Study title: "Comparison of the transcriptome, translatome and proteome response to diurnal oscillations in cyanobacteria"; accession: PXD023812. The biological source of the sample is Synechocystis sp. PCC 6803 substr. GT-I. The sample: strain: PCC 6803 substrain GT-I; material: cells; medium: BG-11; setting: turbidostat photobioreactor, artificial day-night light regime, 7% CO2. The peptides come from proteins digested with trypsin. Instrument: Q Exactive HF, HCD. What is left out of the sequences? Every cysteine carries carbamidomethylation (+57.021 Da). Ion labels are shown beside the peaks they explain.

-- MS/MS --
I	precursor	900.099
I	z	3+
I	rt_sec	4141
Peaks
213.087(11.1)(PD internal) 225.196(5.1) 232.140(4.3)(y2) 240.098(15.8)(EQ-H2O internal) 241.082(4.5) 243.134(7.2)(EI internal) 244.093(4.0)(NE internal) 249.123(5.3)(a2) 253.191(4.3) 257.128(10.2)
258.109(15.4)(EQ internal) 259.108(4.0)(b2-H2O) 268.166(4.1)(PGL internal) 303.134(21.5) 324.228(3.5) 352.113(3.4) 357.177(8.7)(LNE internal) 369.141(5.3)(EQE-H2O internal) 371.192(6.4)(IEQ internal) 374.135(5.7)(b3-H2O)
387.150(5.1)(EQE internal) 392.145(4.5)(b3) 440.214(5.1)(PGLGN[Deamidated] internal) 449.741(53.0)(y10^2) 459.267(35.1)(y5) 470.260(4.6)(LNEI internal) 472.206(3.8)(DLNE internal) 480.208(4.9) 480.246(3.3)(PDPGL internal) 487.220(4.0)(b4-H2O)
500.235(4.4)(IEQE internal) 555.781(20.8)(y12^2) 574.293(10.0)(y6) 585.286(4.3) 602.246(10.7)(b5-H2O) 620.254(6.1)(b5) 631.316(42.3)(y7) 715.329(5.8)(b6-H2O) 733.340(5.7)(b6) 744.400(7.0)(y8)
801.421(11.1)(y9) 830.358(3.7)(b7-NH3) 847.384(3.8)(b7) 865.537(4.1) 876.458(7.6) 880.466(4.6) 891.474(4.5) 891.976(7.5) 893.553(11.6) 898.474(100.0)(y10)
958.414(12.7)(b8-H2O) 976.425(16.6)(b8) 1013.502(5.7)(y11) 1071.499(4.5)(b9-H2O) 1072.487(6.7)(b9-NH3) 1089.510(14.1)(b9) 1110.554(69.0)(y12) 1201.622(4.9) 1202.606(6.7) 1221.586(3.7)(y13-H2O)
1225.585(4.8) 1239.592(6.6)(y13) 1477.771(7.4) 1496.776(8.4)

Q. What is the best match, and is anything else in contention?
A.
1) EFDLDLNEIIEQEPDPGLGN[Deamidated]GGLGR, 99%

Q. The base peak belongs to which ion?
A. m/z 898.474 is identified as y10, representing the last 10 residues (PGLGNGGLGR), charge 1+.

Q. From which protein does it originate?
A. Alpha-1,4 glucan phosphorylase (glgP, P73546), residues 128 to 152.